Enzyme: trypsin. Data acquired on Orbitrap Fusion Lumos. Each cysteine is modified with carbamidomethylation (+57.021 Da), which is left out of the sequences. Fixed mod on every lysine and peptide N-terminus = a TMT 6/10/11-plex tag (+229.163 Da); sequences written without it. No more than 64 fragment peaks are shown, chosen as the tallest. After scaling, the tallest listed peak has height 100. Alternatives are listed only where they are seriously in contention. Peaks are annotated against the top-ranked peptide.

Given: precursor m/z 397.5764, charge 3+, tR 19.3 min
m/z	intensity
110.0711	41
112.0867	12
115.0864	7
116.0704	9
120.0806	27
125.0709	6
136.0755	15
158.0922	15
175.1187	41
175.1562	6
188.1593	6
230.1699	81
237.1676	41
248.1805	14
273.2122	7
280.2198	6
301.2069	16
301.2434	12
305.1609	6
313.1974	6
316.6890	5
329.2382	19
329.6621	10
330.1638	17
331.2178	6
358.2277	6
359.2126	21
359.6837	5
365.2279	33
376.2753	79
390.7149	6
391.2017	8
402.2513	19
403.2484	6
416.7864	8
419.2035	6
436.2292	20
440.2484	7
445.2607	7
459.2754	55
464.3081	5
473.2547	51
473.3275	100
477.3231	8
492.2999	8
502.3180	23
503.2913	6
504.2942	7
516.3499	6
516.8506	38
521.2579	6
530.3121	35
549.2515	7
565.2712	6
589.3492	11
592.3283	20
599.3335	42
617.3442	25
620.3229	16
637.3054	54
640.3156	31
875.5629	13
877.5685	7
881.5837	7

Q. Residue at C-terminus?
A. K = lysine.

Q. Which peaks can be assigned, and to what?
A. y1 (376.2753); y2 (473.3275); y2^2 (237.1676); b1 (301.2069); b2 (402.2513); b3 (459.2754); b4 (530.3121); b5 (617.3442); b5-18 (599.3335); a1 (273.2122); a4 (502.3180); a5 (589.3492); cleaved tag (230.1699)

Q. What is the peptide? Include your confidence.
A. ATGASTPK
Assignment confidence: almost certain, 99%

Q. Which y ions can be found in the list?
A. y1 and y2.

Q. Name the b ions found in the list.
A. b1, b2, b3, b4 and b5.